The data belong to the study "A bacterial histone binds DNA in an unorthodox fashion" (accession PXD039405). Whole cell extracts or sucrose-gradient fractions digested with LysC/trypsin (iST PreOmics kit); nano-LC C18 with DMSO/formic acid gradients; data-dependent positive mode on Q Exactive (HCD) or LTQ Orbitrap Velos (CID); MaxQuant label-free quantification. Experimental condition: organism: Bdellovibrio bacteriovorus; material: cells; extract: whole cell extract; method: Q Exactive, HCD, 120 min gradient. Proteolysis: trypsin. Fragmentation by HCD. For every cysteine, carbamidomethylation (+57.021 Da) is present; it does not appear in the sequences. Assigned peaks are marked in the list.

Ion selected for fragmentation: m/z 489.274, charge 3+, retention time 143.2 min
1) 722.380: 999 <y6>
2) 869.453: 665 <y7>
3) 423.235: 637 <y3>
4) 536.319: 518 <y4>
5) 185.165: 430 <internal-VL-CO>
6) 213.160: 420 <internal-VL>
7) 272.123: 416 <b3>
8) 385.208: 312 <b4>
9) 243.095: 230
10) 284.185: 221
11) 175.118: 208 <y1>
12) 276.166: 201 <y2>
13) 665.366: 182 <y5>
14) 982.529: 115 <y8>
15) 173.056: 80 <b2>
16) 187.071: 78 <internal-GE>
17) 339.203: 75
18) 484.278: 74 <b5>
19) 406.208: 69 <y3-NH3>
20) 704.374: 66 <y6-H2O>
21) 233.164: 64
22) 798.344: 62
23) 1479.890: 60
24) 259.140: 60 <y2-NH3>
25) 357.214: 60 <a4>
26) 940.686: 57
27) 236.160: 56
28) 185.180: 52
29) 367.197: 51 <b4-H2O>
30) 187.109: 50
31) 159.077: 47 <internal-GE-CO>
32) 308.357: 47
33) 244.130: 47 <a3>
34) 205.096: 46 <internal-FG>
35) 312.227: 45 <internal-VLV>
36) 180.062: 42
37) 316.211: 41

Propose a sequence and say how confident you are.
GDVLVLFGELFTR
Assignment confidence: 99%